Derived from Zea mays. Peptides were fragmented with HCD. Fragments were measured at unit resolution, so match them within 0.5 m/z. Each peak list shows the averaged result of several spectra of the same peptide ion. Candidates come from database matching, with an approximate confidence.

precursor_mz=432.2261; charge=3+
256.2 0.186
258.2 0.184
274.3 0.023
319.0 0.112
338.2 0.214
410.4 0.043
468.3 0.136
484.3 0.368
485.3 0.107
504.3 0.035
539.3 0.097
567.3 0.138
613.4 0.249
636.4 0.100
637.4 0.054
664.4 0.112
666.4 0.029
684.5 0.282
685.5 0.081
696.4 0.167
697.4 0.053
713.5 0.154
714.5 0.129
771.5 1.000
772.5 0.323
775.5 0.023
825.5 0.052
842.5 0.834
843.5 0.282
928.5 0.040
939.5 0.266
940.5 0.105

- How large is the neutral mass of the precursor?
  By the relation M = (m/z − 1.00728) × 3, M is 1293.656 Da.

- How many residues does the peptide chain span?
  Number of residues: 12.

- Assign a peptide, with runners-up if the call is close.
  #1 LELPASAEAHEK, firm, 99%

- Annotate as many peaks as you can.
  - y7+++ or y2-H2O, 258.2
- b3-H2O, 338.2
- y4, 484.3
- y4 isotope, 485.3
- y5, 613.4
- b7-H2O, 664.4
- y6-H2O, 666.4
- y6, 684.5
- y6 isotope, 685.5
- y7, 771.5
- y7 isotope, 772.5
- y8-NH3, 825.5
- y8, 842.5
- y8 isotope, 843.5
- y9, 939.5
- y9 isotope, 940.5

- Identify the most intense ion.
  Peak m/z 771.5 -> y7: the last 7 residues (SAEAHEK), charge 1+.

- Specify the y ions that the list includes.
  y4, y5, y6, y7, y8 and y9.

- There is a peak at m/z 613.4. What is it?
  What appears at m/z 613.4 is y5, namely the last 5 residues (EAHEK), charge 1+.